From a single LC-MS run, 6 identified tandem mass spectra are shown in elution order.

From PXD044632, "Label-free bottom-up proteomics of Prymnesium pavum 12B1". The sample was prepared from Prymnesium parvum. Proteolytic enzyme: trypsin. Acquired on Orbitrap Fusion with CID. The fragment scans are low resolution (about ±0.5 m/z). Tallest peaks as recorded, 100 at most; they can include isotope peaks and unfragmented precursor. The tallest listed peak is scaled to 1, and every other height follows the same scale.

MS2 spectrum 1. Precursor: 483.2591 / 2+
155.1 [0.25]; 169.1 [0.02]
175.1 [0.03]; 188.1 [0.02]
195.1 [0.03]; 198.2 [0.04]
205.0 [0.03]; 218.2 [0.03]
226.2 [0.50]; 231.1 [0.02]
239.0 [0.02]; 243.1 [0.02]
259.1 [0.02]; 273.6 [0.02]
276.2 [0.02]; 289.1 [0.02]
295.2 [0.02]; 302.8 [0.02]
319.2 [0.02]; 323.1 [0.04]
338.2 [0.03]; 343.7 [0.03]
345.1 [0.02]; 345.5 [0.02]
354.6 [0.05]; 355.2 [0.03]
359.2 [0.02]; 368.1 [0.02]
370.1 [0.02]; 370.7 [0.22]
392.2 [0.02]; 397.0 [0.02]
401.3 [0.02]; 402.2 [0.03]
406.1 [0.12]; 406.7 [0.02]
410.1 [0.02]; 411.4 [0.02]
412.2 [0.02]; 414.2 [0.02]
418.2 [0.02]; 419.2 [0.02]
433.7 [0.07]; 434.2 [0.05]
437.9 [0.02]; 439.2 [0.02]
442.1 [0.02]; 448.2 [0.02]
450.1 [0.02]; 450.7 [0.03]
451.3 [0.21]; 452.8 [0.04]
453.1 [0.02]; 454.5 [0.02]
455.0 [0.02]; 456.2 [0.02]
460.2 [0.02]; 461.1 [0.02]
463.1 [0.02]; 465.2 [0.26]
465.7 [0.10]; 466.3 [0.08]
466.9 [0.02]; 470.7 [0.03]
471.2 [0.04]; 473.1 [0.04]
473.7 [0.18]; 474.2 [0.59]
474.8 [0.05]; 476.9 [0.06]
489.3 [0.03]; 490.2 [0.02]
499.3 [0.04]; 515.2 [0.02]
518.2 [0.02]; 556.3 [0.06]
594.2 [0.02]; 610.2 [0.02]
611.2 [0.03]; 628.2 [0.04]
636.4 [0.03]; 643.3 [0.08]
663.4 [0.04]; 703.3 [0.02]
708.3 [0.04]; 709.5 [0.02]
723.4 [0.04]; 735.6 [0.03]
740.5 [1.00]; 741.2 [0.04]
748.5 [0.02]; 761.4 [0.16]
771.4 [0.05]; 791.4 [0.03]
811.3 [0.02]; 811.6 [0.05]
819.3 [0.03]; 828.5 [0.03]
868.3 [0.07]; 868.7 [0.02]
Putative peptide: PGAPSGPVQR
Confidence: 0.99
Error: -5.6 ppm
Peak assignments:
155.1 b2
175.1 y1
198.2 a3
226.2 b3
323.1 b4
370.7 y7++
402.2 y3
406.1 y8++
474.2 p-H2O++
499.3 y4
556.3 y5
643.3 y6
663.4 b8
723.4 y7-NH3
740.5 y7
791.4 b9

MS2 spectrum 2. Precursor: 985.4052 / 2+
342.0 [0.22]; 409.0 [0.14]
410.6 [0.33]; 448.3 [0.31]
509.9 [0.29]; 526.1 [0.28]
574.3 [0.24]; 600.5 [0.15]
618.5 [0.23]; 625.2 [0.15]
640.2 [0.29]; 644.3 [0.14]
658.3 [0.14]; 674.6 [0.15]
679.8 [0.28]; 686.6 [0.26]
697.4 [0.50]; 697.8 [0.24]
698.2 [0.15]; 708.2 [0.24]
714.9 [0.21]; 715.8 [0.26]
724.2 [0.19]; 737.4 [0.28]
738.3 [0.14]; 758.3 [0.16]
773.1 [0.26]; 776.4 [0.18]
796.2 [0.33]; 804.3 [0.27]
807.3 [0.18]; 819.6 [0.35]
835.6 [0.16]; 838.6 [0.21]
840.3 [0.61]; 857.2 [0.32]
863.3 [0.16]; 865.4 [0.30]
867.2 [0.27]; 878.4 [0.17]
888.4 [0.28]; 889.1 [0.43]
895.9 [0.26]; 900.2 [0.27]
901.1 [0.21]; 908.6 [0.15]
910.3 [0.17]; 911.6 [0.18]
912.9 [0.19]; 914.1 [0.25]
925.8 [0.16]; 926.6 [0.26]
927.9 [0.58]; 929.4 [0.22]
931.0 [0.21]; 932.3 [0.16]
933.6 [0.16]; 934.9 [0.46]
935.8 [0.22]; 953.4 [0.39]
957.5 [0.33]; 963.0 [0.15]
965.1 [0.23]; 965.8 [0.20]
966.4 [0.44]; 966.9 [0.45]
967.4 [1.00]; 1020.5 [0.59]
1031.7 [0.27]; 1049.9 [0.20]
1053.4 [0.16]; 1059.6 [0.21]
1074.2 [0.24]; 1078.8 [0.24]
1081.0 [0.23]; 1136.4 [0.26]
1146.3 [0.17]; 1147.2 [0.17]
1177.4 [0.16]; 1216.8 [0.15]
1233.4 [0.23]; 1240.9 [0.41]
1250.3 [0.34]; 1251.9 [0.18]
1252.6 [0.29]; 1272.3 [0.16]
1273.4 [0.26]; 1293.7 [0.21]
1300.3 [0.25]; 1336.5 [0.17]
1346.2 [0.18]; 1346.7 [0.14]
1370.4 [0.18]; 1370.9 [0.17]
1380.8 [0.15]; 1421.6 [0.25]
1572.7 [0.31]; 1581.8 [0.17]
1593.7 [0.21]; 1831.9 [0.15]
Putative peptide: M(ox)YDPTLSSSDC(cam)PPPDGSK
Confidence: 0.90
Error: -6.2 ppm
Peak assignments:
600.5 y6
697.4 y7
737.4 b6
738.3 b6 isotope
773.1 y15++
857.2 y8
1059.6 y10
1146.3 y11
1233.4 y12
1273.4 b11
1346.7 y13
1370.4 b12

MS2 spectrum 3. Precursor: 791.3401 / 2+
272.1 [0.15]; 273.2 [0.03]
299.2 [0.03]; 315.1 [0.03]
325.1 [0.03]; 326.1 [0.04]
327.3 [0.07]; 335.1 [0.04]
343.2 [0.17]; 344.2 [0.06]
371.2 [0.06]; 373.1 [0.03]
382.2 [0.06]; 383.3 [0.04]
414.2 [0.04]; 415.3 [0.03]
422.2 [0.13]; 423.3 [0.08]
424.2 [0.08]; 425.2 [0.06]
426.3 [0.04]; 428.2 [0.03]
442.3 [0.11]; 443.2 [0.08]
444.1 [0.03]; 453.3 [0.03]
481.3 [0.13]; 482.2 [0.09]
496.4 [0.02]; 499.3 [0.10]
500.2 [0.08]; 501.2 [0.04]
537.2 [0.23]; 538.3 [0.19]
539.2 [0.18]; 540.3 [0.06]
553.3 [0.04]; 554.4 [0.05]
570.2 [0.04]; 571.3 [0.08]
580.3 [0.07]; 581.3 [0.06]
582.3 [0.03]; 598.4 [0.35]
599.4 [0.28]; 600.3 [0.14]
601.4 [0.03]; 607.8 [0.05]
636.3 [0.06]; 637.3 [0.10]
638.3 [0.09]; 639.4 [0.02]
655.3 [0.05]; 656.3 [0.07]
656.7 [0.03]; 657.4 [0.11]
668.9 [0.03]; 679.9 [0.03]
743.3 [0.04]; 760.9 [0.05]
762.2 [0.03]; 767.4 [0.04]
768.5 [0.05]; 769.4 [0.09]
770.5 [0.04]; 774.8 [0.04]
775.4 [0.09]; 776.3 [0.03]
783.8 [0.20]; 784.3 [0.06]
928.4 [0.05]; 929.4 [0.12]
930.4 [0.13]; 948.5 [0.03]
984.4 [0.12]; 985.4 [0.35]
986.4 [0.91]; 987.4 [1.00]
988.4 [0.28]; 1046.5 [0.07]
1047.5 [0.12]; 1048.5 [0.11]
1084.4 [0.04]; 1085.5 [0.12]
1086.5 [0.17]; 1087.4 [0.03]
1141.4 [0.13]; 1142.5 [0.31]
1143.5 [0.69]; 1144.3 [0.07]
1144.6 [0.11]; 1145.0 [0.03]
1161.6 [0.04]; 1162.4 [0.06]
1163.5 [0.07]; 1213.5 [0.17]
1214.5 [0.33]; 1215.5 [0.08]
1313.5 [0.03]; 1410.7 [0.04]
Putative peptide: VGDVAGVGC(cam)MVDSC(cam)R
Confidence: 0.90
Error: -5.6 ppm
Peak assignments:
272.1 b3
335.1 y2
343.2 a4
371.2 b4
414.2 a5
422.2 y3
424.2 b5-H2O
442.3 b5
481.3 b6-H2O
499.3 b6
537.2 y4
580.3 b7-H2O
598.4 b7
636.3 y5
637.3 b8-H2O
655.3 b8
767.4 y6
928.4 b10-H2O
984.4 y8
1142.5 b12-H2O

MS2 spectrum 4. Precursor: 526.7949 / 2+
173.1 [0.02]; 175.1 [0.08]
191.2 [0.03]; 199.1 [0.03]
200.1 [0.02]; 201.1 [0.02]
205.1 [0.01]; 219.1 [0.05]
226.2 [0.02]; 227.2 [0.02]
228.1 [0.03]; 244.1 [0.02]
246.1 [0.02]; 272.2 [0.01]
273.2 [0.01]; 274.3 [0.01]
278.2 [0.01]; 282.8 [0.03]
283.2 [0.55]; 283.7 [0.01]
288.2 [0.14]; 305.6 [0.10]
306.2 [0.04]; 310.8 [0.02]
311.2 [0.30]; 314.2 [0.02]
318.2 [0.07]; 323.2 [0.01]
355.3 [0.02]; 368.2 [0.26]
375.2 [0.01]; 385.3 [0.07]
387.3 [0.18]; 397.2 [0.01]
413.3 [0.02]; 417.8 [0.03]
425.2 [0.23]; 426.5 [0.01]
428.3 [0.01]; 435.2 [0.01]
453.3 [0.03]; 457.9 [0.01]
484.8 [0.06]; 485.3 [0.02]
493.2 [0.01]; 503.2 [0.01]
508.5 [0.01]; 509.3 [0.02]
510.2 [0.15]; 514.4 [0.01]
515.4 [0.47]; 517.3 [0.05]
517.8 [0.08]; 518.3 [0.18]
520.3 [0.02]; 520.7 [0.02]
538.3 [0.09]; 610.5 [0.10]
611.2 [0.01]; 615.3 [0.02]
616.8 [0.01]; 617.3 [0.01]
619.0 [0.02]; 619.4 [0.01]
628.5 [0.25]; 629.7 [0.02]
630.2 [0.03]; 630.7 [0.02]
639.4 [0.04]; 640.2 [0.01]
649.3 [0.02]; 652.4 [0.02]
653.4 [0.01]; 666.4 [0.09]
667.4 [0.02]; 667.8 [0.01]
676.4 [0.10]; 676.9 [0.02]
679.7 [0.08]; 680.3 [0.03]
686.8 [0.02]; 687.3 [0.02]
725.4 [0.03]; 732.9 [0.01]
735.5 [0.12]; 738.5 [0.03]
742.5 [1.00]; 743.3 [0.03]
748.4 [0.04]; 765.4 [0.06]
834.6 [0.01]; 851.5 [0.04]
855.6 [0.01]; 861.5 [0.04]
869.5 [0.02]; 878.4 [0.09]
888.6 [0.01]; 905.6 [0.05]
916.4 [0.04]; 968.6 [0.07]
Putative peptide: FYNIQVLR
Confidence: 0.99
Error: -5.9 ppm
Peak assignments:
175.1 y1
283.2 a2
288.2 y2
311.2 b2
387.3 y3
425.2 b3
453.3 y7++
515.4 y4
517.8 p-H2O++
538.3 b4
610.5 y5-H2O
628.5 y5
666.4 b5
667.4 b5 isotope
725.4 y6-NH3
742.5 y6
748.4 b6-NH3
765.4 b6
861.5 b7-NH3
878.4 b7
905.6 y7

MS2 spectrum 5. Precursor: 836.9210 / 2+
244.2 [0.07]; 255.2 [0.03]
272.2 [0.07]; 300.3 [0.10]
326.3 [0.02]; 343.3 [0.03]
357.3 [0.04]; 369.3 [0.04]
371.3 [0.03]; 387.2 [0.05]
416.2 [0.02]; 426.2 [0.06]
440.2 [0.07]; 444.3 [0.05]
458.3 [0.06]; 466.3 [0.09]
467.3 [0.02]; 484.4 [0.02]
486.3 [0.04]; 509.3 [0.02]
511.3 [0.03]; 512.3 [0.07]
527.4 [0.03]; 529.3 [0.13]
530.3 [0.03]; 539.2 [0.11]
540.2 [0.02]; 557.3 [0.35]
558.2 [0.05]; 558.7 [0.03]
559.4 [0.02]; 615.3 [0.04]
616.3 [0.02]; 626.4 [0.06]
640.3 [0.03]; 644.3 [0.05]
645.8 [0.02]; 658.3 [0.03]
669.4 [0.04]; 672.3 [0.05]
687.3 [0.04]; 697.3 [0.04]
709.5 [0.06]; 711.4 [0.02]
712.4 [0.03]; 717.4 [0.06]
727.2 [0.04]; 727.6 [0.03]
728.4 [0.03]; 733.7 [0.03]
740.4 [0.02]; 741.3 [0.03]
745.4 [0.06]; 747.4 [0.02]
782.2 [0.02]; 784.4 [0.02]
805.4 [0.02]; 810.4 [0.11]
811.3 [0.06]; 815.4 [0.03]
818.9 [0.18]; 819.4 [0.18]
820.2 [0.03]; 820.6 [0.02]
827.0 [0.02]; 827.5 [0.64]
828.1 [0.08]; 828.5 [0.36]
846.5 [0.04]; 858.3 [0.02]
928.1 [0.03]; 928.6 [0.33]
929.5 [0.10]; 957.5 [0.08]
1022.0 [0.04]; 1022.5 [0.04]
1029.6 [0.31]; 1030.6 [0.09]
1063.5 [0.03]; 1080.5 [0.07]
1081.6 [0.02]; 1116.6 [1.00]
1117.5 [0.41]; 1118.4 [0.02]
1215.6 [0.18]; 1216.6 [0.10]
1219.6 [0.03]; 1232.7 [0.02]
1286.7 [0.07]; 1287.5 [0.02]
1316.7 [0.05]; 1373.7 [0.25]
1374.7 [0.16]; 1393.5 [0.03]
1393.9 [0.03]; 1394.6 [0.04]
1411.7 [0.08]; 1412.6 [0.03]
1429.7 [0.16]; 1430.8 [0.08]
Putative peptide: WLSAVSTTPDEEIPK
Confidence: 0.99
Error: -4.9 ppm
Peak assignments:
244.2 y2
272.2 a2
300.3 b2
357.3 y3
369.3 b3-H2O
387.2 b3
440.2 b4-H2O
458.3 b4
486.3 y4
529.3 a5
557.3 b5
558.2 b5 isotope
626.4 b6-H2O
644.3 b6
712.4 y6-H2O
745.4 b7
810.4 y7-NH3
811.3 y7-NH3 isotope
827.5 y7
828.1 p-H2O++
846.5 b8
928.6 y8
929.5 y8 isotope
1029.6 y9
1030.6 y9 isotope
1116.6 y10
1117.5 y10 isotope
1215.6 y11
1216.6 y11 isotope
1286.7 y12
1316.7 b12
1373.7 y13
1374.7 y13 isotope
1411.7 b13-H2O
1412.6 b13-H2O isotope
1429.7 b13
1430.8 b13 isotope

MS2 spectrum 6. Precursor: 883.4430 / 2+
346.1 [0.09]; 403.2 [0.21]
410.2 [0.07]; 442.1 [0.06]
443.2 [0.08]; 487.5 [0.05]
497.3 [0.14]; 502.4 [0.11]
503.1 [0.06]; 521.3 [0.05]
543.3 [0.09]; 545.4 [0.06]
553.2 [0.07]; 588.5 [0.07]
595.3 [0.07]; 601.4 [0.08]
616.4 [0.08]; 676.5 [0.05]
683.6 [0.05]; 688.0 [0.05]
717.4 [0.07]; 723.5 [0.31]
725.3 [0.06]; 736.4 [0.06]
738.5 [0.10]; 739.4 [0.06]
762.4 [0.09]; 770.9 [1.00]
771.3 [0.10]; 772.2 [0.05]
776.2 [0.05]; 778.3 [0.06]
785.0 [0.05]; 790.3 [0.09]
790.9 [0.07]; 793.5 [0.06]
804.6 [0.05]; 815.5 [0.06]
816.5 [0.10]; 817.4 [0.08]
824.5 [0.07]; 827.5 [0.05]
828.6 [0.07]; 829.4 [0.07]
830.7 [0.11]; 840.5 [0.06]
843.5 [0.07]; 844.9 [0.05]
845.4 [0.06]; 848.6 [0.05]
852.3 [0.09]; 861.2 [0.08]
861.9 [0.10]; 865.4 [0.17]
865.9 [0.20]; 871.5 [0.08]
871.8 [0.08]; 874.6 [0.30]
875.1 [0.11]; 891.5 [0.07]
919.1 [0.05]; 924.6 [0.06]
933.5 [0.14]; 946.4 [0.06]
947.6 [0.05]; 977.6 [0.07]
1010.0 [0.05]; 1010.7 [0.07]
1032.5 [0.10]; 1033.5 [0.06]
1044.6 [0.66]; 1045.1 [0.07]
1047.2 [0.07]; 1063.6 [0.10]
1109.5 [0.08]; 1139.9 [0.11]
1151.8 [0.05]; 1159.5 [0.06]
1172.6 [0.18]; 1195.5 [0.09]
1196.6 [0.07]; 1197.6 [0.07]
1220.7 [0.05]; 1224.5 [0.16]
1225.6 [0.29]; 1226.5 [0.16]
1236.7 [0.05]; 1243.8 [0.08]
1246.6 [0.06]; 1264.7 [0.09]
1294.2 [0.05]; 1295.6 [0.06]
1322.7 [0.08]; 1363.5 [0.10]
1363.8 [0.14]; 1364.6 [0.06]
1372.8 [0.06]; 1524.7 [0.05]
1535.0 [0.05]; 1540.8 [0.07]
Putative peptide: SVIGALYEGM(ox)QVVGGGGR
Confidence: 0.90
Error: -6.5 ppm
Peak assignments:
403.2 y5
502.4 y6
601.4 y7
676.5 a7
815.5 b8-H2O
874.6 p-H2O++
933.5 y10
1044.6 y11-H2O
1225.6 y12
1226.5 y12 isotope
1236.7 a12
1246.6 b12-H2O
1264.7 b12
1363.8 b13